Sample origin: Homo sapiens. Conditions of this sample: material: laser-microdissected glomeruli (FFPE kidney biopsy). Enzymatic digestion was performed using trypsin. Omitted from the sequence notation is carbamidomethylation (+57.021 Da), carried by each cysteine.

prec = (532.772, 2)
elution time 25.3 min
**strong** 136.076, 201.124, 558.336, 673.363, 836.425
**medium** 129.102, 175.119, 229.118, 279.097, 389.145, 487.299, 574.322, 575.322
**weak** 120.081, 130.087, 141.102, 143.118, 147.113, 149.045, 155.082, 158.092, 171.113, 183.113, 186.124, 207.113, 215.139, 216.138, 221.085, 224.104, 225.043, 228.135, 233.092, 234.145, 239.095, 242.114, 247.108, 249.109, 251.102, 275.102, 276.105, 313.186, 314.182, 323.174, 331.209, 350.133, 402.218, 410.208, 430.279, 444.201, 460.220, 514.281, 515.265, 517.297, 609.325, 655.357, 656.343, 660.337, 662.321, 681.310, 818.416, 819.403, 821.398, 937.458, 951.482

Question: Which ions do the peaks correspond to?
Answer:
- y1 +R, 175.119
- y2 +K(+27.99), 331.209
- y3 +V, 430.279
- y4 +G, 487.299
- y5 +A, 558.336
- y6 +D, 673.363
- y7 +Y, 836.425
- b2 +DL, 229.118
- y1-17, 158.092
- y2-17, 314.182
- y6-18, 655.357
- y6-17, 656.343
- y7-18, 818.416
- y7-17, 819.403
- y7-17^2+, 410.208
- a2, 201.124
- int(AGV), 228.135
- int(YD-28), 251.102
- int(YD), 279.097
- int(GVK(+27.99)), 313.186
- int(YDA), 350.133
- immonium Y, 136.076

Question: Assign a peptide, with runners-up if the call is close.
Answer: DLYDAGVK(+27.99)R
Probability: 90%

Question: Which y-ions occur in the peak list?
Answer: y1, y2, y3, y4, y5, y6 and y7.

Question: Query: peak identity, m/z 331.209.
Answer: Peak m/z 331.209 -> y2: the last 2 residues (KR), charge 1+.

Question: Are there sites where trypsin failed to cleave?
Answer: The peptide contains none.

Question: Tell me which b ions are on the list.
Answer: b2.